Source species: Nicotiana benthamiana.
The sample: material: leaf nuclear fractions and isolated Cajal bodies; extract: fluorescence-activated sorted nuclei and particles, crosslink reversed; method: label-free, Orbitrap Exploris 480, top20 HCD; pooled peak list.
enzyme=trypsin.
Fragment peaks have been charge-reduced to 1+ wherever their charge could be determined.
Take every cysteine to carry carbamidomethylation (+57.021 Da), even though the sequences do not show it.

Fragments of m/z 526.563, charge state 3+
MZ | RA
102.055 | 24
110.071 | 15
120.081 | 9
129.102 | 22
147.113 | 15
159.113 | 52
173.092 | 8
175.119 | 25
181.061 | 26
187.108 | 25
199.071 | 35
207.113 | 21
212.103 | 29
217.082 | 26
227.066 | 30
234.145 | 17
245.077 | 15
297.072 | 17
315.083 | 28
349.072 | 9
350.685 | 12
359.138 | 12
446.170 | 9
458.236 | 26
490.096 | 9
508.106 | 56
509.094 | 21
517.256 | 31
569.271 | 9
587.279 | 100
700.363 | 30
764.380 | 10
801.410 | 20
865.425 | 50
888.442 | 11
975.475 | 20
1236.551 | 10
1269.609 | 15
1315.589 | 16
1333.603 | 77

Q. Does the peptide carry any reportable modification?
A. Yes, modified as follows: oxidation on M5.

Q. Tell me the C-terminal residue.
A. Lysine, i.e. K.

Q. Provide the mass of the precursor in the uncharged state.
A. The m/z less the proton mass (1.00728), all multiplied by 3, is 1576.667 Da.

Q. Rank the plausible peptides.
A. EDPNM[+15.9949]SSTIESHSK
Est. probability: 0.99

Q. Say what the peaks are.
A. y5+ (587.279), y12+ (1333.603), b2-H2O+ (227.066), y6+ (700.363), internal-PN (212.103), y4+ (458.236), a2+ (217.082), a1+ (102.055), y1-H2O+ (129.102), y9+ (975.475), y7+ (801.410), y2+ (234.145), y12-H2O+ (1315.589), imm. H (110.071), b2+ (245.077), y1+ (147.113), y12-CH4SO+ (1269.609), y6++ (350.685), internal-PNM[+15.9949] (359.138), y8+ (888.442), y11+ (1236.551), y5-H2O+ (569.271), internal-PNM[+15.9949]S (446.170)

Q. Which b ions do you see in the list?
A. b2.

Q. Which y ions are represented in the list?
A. y1, y2, y4, y5, y6, y7, y8, y9, y11 and y12.

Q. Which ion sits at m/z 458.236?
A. m/z 458.236 is identified as y4+, representing the last 4 residues (SHSK), charge 1+.

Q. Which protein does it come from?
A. Uncharacterized protein LOC104210286 isoform X1 (LOC104210286, A0A1U7V6U3, Nicotiana sylvestris), residues 285 to 298.